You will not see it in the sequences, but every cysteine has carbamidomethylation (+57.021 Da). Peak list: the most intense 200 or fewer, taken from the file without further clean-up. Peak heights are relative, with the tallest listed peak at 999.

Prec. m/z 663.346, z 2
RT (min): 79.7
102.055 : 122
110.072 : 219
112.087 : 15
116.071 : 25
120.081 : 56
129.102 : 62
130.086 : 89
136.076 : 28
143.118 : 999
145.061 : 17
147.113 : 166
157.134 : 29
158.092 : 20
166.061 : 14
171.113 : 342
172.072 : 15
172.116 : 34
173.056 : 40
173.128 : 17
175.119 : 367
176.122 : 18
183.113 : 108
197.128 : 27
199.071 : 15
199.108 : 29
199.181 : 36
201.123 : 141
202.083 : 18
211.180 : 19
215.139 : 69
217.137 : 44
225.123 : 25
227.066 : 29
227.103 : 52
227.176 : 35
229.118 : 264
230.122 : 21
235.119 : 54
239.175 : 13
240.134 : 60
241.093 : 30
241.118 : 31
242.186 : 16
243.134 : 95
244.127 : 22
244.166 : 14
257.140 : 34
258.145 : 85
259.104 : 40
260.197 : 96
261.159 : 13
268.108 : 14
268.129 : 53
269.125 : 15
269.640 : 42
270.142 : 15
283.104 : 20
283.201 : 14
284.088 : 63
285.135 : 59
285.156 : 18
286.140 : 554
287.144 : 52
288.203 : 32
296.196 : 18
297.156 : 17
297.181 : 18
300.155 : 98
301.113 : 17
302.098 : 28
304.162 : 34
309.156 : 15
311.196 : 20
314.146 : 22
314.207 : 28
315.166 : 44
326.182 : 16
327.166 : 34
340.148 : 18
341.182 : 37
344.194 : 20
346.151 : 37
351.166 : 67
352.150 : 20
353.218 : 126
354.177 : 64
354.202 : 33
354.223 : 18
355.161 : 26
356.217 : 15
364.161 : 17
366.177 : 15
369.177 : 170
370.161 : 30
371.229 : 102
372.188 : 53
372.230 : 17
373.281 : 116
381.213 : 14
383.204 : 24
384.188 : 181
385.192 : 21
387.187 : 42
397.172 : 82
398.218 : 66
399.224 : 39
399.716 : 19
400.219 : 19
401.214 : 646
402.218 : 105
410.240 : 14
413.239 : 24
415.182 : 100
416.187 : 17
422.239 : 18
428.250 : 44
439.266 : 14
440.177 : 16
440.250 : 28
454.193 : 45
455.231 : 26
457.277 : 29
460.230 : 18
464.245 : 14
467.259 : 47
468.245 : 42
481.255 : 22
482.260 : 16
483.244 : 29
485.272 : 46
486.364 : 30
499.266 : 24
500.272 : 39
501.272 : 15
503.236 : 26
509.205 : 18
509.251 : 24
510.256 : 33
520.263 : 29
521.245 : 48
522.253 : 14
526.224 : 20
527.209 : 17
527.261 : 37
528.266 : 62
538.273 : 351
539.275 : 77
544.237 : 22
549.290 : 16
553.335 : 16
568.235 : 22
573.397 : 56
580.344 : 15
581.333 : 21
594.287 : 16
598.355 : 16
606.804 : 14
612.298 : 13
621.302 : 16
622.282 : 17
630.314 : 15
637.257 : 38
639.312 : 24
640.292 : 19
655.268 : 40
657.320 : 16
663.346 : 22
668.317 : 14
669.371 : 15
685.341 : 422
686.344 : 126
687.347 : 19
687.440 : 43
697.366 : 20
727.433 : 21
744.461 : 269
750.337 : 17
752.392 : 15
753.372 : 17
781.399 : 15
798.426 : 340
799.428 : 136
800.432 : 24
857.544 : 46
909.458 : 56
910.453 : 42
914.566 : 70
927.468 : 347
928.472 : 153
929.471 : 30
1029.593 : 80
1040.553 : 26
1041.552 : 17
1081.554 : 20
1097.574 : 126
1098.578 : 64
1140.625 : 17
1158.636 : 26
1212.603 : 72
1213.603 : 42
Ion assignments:
imm E: 102.055
imm H: 110.072
imm R-NH3: 112.087
imm F: 120.081
internal-GL-CO: 143.118
internal-DG-CO: 145.061
y1-NH3: 158.092
internal-GL: 171.113
internal-GL iso1: 172.116
internal-DG: 173.056
y1: 175.119
y1 iso1: 176.122
internal-PE-CO: 199.108
a2: 201.123
internal-LE-CO: 215.139
internal-LE-H2O: 225.123
internal-PE: 227.103
b2: 229.118
b2 iso1: 230.122
internal-HP: 235.119
internal-LE: 243.134
internal-FH-CO: 257.140
a3: 258.145
internal-LF: 261.159
b3-H2O: 268.129
internal-FH: 285.135
b3: 286.140
b3 iso1: 287.144
internal-GLE: 300.155
y2: 304.162
internal-HPE-H2O: 346.151
internal-LEL: 356.217
internal-HPE: 364.161
b4-H2O: 381.213
y3-H2O: 383.204
y3-NH3: 384.188
y3-NH3 iso1: 385.192
internal-LFH: 398.218
y6^2: 399.716
y6^2 iso1: 400.219
y3: 401.214
y3 iso1: 402.218
internal-GLEL: 413.239
internal-DGLE: 415.182
internal-DGLE iso1: 416.187
y7-H2O^2: 455.231
a5: 500.272
a5 iso1: 501.272
b5-H2O: 510.256
y4-H2O: 520.263
y4-NH3: 521.245
y4-NH3 iso1: 522.253
internal-ELFH: 527.261
b5: 528.266
y4: 538.273
y4 iso1: 539.275
y9^2: 549.290
y10^2: 606.804
precursor^2: 663.346
y5-NH3: 668.317
y5: 685.341
y5 iso1: 686.344
y5 iso2: 687.347
y6-NH3: 781.399
y6: 798.426
y6 iso1: 799.428
y6 iso2: 800.432
y7-H2O: 909.458
y7-H2O iso1: 910.453
y7: 927.468
y7 iso1: 928.472
y7 iso2: 929.471
y8: 1040.553
y8 iso1: 1041.552
y9: 1097.574
y9 iso1: 1098.578
y10: 1212.603
y10 iso1: 1213.603
Putative peptide: LDGLELFHPER
Certainty: secure, 99%
Modifications: none; Formula: C60H92N16O18; Cleavages seen: 10 of 10; Precursor neutral mass: 1324.677 Da; Stretches of unproven order: none

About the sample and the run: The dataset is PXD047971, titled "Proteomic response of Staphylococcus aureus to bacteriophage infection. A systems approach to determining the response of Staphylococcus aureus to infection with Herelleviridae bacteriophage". The sample originates from Staphylococcus aureus. The sample: strain: SA191REV (sequence type 239); material: cells; medium: LB. Digestion: trypsin. Recorded on Q Exactive HF.